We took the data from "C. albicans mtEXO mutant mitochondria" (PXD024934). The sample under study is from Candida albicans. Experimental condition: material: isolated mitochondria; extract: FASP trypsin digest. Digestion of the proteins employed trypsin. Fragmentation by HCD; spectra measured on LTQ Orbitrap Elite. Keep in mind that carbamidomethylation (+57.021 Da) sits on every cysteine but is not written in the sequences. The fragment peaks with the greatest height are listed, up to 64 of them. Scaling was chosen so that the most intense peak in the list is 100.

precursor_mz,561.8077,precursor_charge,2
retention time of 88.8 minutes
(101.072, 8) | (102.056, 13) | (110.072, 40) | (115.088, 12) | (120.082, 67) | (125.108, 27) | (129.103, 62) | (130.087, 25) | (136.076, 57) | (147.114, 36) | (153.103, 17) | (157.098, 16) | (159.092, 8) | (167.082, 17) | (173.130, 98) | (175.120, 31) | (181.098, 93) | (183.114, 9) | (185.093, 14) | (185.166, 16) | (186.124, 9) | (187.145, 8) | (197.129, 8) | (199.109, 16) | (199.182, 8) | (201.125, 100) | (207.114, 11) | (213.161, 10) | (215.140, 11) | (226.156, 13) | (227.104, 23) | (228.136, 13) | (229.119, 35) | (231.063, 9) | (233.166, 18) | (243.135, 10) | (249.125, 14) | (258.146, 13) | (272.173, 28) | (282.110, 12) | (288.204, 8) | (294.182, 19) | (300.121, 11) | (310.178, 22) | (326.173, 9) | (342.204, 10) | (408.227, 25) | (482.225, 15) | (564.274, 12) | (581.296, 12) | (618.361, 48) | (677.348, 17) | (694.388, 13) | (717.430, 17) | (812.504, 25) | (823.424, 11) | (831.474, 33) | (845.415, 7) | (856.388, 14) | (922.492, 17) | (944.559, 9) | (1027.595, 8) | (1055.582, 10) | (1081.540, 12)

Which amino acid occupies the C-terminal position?
Lysine (K)

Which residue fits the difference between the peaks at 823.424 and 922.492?
Peak-to-peak difference 99.068; matches valine (V), residue mass 99.068.

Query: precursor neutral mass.
The m/z less the proton mass (1.00728), all multiplied by 2, is 1121.601 Da.

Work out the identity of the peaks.
147.114 -> y1 | 310.178 -> y2 | 482.225 -> y4 | 581.296 -> y5 | 823.424 -> y7 | 922.492 -> y8 | 201.125 -> b2 | 129.103 -> y1-H2O | 130.087 -> y1-NH3 | 564.274 -> y5-NH3 | 677.348 -> y6-NH3 | 183.114 -> b2-H2O | 173.130 -> a2 | 342.204 -> int IVE | 102.056 -> imm E | 136.076 -> imm Y

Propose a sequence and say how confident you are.
SIVELVGDYK
Certainty: confident, 99%

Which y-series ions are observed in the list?
y1, y2, y4, y5, y7 and y8.

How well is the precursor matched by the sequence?
The expected m/z is 561.8057, making the error +3.6 ppm.